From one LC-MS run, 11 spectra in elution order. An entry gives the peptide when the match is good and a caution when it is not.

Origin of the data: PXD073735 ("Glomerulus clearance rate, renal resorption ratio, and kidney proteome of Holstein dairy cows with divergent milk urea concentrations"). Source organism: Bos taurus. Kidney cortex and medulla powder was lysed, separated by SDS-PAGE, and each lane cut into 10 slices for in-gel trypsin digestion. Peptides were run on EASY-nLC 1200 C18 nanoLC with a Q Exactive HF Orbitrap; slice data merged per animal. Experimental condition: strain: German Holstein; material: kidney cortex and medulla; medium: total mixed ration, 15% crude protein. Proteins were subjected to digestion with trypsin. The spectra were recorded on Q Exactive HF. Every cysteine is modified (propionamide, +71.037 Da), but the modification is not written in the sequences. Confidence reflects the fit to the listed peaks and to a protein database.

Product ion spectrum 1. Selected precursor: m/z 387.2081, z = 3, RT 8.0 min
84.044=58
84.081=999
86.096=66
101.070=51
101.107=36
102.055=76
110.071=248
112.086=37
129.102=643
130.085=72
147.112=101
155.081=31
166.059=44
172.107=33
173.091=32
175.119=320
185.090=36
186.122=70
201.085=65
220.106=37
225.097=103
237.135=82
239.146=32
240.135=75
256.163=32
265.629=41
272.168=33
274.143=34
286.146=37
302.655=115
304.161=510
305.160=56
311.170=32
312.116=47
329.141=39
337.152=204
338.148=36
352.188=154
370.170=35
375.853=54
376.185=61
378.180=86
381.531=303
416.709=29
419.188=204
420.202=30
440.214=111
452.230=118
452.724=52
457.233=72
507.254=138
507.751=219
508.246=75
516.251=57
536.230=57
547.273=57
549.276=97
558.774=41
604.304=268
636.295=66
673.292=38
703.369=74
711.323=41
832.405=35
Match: KQAEVGKDER 0.99
Peak annotations: 84.081 -> immonium K-17; 304.161 -> y(2); 175.119 -> y(1); 381.531 -> p-17^3; 604.304 -> y(5); 507.751 -> y(9)-17^2; 419.188 -> y(3); 352.188 -> y(6)^2; 507.254 -> y(9)-18^2; 452.230 -> y(8)^2; 302.655 -> y(5)^2; 440.214 -> b(4)-17; 102.055 -> immonium E; 240.135 -> b(2)-17; 703.369 -> y(6); 457.233 -> b(4); 186.122 -> int(GK); 201.085 -> int(AE); 84.044 -> immonium E-18; 516.251 -> y(9)^2; 547.273 -> y(4); 101.070 -> immonium Q; 265.629 -> y(4)-17^2; 329.141 -> int(QAE); 112.086 -> immonium R-17; 286.146 -> y(2)-18; 101.107 -> a(1); 832.405 -> y(7); 274.143 -> y(4)^2; 311.170 -> b(3)-17; 239.146 -> b(2)-18; 173.091 -> int(AE-28); 416.709 -> y(7)^2

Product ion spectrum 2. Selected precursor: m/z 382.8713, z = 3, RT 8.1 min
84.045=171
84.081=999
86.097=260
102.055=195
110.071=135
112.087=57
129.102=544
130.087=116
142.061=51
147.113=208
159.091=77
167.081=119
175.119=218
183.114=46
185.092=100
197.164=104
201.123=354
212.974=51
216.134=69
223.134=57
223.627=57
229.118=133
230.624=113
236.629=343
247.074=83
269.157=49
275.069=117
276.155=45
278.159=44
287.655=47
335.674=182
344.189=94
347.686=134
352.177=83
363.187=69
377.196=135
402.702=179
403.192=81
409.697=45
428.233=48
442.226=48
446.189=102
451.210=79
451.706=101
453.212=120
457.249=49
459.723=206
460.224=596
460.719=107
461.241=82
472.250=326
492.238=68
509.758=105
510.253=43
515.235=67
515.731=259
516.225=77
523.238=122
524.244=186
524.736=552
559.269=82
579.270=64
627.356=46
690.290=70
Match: KISKDDPSEK 0.99
Peak annotations: 84.081 -> immonium K-17; 129.102 -> y(1)-18; 86.097 -> immonium L/I; 147.113 -> y(1); 102.055 -> immonium E; 335.674 -> b(6)-17^2; 84.045 -> immonium E-18; 377.196 -> p-17^3; 453.212 -> y(8)^2; 130.087 -> y(1)-17; 230.624 -> y(4)^2; 509.758 -> y(9)^2; 344.189 -> b(6)^2; 690.290 -> y(6); 363.187 -> y(3); 492.238 -> b(9)-17^2; 442.226 -> y(4)-18; 276.155 -> y(2); 409.697 -> y(7)^2; 278.159 -> b(5)-17^2

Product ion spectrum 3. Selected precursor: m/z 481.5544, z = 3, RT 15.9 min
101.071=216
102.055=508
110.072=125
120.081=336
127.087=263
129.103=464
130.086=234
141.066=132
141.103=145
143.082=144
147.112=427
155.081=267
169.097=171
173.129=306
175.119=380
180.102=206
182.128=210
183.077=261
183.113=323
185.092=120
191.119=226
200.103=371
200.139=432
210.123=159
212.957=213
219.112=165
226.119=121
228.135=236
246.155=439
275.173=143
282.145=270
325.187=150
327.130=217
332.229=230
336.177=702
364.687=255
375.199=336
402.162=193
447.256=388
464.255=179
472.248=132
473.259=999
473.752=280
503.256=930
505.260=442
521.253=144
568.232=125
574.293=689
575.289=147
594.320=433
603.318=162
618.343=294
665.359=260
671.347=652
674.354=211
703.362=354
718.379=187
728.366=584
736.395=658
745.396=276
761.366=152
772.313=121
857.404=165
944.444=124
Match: AQDSPSEGPAQEAR 0.99
Peak annotations: 503.256 -> y(4); 336.177 -> y(6)^2; 574.293 -> y(5); 671.347 -> y(6); 728.366 -> y(7); 102.055 -> immonium E; 246.155 -> y(2); 175.119 -> y(1); 200.103 -> b(2); 375.199 -> y(3); 183.077 -> b(2)-17; 364.687 -> y(7)^2; 101.071 -> immonium Q; 402.162 -> b(4); 857.404 -> y(8); 521.253 -> y(10)^2; 568.232 -> b(6)-18; 944.444 -> y(9); 226.119 -> int(GPA); 772.313 -> b(8)

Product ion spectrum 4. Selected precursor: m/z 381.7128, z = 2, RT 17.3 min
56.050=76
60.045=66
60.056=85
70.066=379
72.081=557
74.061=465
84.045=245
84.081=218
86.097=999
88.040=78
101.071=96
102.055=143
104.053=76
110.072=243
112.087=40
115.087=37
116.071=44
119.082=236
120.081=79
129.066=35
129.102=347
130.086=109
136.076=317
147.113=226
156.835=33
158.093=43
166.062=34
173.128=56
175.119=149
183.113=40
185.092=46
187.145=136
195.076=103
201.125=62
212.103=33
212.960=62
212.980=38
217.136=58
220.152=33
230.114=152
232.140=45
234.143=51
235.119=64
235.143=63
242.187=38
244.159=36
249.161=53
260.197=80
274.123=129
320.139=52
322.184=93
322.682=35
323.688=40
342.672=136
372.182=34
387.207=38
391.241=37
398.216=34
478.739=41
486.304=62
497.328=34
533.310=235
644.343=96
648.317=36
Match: TQAAMLK 0.95
Peak annotations: 86.097 -> immonium L/I; 74.061 -> a(1); 129.102 -> y(1)-18; 84.045 -> immonium Q-17; 533.310 -> y(5); 147.113 -> y(1); 84.081 -> immonium K-17; 230.114 -> b(2); 274.123 -> int(AAM); 130.086 -> y(1)-17; 101.071 -> immonium Q; 644.343 -> y(6)-17; 260.197 -> y(2); 104.053 -> immonium M; 387.207 -> int(AAML); 242.187 -> y(2)-18; 391.241 -> y(3); 372.182 -> b(4); 212.103 -> b(2)-18

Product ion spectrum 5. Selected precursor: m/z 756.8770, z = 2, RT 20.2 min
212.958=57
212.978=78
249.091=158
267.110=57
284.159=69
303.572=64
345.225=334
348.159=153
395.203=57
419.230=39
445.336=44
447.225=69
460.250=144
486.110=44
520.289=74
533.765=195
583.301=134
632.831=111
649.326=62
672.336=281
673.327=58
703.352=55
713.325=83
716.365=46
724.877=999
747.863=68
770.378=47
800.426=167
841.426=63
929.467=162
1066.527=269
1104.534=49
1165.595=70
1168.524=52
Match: TM[Oxidation]VVHEKPDDLGR 0.99
Peak annotations: 724.877 -> p-64^2; 345.225 -> y(3); 672.336 -> y(6); 1066.527 -> y(9); 533.765 -> y(9)^2; 800.426 -> y(7); 929.467 -> y(8); 249.091 -> b(2); 348.159 -> b(3); 460.250 -> y(4); 583.301 -> y(10)^2; 632.831 -> y(11)^2; 713.325 -> b(6); 520.289 -> b(5)-64; 1165.595 -> y(10); 284.159 -> b(3)-64; 447.225 -> b(4); 747.863 -> p-18^2; 841.426 -> b(7); 649.326 -> b(6)-64; 395.203 -> int(HEK); 267.110 -> int(HE); 1168.524 -> b(10); 1104.534 -> b(10)-64; 419.230 -> a(4)

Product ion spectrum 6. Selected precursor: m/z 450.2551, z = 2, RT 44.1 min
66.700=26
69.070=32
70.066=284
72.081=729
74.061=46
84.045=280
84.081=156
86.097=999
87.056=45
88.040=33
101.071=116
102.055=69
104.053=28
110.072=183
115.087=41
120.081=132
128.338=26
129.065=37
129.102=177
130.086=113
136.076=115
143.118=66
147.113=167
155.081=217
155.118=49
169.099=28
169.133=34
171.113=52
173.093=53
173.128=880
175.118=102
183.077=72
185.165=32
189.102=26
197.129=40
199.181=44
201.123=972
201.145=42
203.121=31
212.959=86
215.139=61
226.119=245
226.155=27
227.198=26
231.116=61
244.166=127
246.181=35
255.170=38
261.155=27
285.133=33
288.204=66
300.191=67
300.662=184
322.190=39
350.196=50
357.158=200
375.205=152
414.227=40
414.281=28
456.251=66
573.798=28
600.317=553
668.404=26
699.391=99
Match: SLVPQMPK 0.99
Peak annotations: 86.097 -> immonium L/I; 201.123 -> b(2); 173.128 -> a(2); 72.081 -> immonium V; 600.317 -> y(5); 70.066 -> immonium P; 84.045 -> immonium Q-17; 226.119 -> int(PQ); 357.158 -> int(PQM); 300.662 -> y(5)^2; 129.102 -> y(1)-18; 147.113 -> y(1); 84.081 -> immonium K-17; 375.205 -> y(3); 244.166 -> y(2); 101.071 -> immonium Q; 130.086 -> y(1)-17; 699.391 -> y(6); 300.191 -> b(3); 350.196 -> y(6)^2; 197.129 -> int(VP); 169.133 -> int(VP-28); 104.053 -> immonium M; 226.155 -> y(2)-18

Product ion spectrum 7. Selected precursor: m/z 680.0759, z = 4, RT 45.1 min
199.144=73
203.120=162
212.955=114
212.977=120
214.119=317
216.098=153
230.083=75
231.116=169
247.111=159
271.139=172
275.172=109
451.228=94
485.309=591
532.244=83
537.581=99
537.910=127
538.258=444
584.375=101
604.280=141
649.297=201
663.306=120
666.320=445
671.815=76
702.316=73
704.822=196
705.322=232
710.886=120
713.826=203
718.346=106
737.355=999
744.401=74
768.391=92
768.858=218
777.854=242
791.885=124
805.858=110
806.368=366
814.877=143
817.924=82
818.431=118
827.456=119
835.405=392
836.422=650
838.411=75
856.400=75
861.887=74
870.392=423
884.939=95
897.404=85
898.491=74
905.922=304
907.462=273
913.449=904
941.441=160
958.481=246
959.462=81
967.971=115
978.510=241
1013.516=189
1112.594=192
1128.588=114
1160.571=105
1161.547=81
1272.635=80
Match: TVHQNSIYHCATQGQAAVAQSFER 0.90
Peak annotations: 737.355 -> y(6); 836.422 -> y(7); 666.320 -> y(5); 538.258 -> y(4); 870.392 -> b(15)^2; 806.368 -> b(14)^2; 905.922 -> b(16)^2; 907.462 -> y(8); 777.854 -> b(13)^2; 978.510 -> y(9); 705.322 -> b(12)-17^2; 768.858 -> b(13)-18^2; 713.826 -> b(12)^2; 649.297 -> b(6)-18; 704.822 -> b(12)-18^2; 271.139 -> int(QAA); 941.441 -> b(17)^2; 216.098 -> int(QS); 604.280 -> b(16)^3; 537.910 -> b(14)^3; 663.306 -> b(11)^2; 451.228 -> y(3); 897.404 -> b(16)-17^2; 532.244 -> b(9)-17^2; 861.887 -> b(15)-17^2
Likely co-fragmented peptide: VM[Oxidation]VDANEVPIQK, charge 2, m/z 679.85; its peaks: 247.111 -> b(2); 275.172 -> y(2); 485.309 -> y(4); 584.375 -> y(5); 827.456 -> y(7); 898.491 -> y(8); 1013.516 -> y(9); 1112.594 -> y(10)

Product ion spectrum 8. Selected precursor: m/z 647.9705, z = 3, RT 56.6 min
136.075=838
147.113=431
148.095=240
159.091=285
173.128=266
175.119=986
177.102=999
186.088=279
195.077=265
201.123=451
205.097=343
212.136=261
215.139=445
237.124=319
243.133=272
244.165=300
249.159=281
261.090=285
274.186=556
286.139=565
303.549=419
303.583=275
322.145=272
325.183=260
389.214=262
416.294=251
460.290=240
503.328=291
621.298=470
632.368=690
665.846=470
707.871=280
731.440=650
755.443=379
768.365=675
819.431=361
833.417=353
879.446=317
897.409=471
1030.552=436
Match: GFMEM[Oxidation]DGQGELVESLKR 0.45; alternatively GFM[Oxidation]EMDGQGELVESLKR 0.45
These differ only in where the modification sits.
Peak annotations, assuming the first: 177.102 -> a(2); 175.119 -> y(1); 632.368 -> y(5); 731.440 -> y(6); 665.846 -> y(12)^2; 205.097 -> b(2); 503.328 -> y(4); 416.294 -> y(3)
Likely co-fragmented peptide: VGEIEFEGLM[Oxidation]R, charge 2, m/z 648.32; its peaks: 286.139 -> b(3); 621.298 -> y(5); 768.365 -> y(6); 897.409 -> y(7)

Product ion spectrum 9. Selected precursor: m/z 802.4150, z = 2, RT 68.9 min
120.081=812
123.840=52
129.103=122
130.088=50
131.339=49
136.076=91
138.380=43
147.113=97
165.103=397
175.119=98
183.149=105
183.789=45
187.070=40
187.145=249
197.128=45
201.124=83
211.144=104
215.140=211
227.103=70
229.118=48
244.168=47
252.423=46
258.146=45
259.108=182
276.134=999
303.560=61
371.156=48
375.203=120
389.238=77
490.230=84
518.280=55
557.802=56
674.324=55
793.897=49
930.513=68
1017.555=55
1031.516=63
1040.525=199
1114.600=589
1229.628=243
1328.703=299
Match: FQVDPSGEIIELEK 0.99
Peak annotations: 276.134 -> b(2); 120.081 -> immonium F; 1114.600 -> y(10); 1328.703 -> y(12); 1229.628 -> y(11); 259.108 -> b(2)-17; 129.103 -> y(1)-18; 375.203 -> b(3); 147.113 -> y(1); 490.230 -> b(4); 389.238 -> y(3); 930.513 -> y(8); 557.802 -> y(10)^2; 518.280 -> y(4); 1017.555 -> y(9); 130.088 -> y(1)-17; 793.897 -> p-17^2; 371.156 -> int(PSGE); 258.146 -> y(2)-18; 187.070 -> int(GE)

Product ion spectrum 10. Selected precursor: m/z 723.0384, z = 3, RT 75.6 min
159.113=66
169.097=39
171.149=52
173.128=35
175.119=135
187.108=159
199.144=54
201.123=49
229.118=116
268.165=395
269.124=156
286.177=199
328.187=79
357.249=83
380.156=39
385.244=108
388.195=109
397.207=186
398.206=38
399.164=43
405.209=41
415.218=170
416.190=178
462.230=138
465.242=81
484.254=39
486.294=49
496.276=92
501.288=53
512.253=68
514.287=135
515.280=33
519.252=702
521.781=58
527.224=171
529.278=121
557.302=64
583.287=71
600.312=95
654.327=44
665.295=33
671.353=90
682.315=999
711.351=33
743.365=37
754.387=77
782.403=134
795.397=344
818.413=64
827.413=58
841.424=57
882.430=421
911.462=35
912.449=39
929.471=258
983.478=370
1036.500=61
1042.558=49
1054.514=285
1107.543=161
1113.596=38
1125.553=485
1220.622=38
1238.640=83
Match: VSVVEPGNFIAATSLYGGTER 0.99
Peak annotations: 682.315 -> y(6); 519.252 -> y(5); 1125.553 -> y(11); 882.430 -> y(8); 268.165 -> b(3)-18; 983.478 -> y(9); 795.397 -> y(7); 1054.514 -> y(10); 929.471 -> b(9); 286.177 -> b(3); 416.190 -> int(PGNF); 415.218 -> int(SVVE); 1107.543 -> y(11)-18; 187.108 -> b(2); 269.124 -> int(PGN); 462.230 -> y(4); 514.287 -> b(5); 175.119 -> y(1); 782.403 -> b(8); 529.278 -> int(PGNFI); 229.118 -> int(VE); 385.244 -> b(4); 600.312 -> int(PGNFIA); 496.276 -> b(5)-18; 357.249 -> a(4); 1238.640 -> y(12); 328.187 -> int(VVE); 159.113 -> a(2); 818.413 -> y(16)-18^2; 1036.500 -> y(10)-18; 827.413 -> y(16)^2; 199.144 -> int(VV); 171.149 -> int(VV-28); 1042.558 -> b(10); 486.294 -> a(5); 201.123 -> int(SL); 405.209 -> y(3); 169.097 -> b(2)-18; 912.449 -> b(9)-17; 1220.622 -> y(12)-18; 398.206 -> y(7)^2; 1113.596 -> b(11); 911.462 -> b(9)-18; 173.128 -> int(SL-28); 665.295 -> y(6)-17

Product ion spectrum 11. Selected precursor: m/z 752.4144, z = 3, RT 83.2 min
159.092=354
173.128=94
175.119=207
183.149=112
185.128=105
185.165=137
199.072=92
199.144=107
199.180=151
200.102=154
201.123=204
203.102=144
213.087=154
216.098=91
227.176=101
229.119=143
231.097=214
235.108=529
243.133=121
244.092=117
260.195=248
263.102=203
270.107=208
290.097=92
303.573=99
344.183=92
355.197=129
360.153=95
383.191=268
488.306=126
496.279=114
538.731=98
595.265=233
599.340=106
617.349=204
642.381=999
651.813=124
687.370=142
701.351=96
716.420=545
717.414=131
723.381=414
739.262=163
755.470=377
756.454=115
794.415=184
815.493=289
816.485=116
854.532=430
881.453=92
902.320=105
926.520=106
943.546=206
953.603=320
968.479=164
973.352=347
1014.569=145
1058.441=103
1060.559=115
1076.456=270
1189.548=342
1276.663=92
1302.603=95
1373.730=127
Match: ENMTDKDIELLVVLPGDIIK 0.99
Peak annotations: 642.381 -> y(6); 854.532 -> y(8); 755.470 -> y(7); 1189.548 -> b(10); 953.603 -> y(9); 1076.456 -> b(9); 383.191 -> int(LPGD); 260.195 -> y(2); 595.265 -> b(10)^2; 270.107 -> int(PGD); 488.306 -> y(4); 651.813 -> b(11)^2; 244.092 -> b(2); 496.279 -> int(PGDII); 1058.441 -> b(9)-18; 538.731 -> b(9)^2; 701.351 -> b(12)^2; 1302.603 -> b(11); 360.153 -> b(6)^2; 216.098 -> a(2)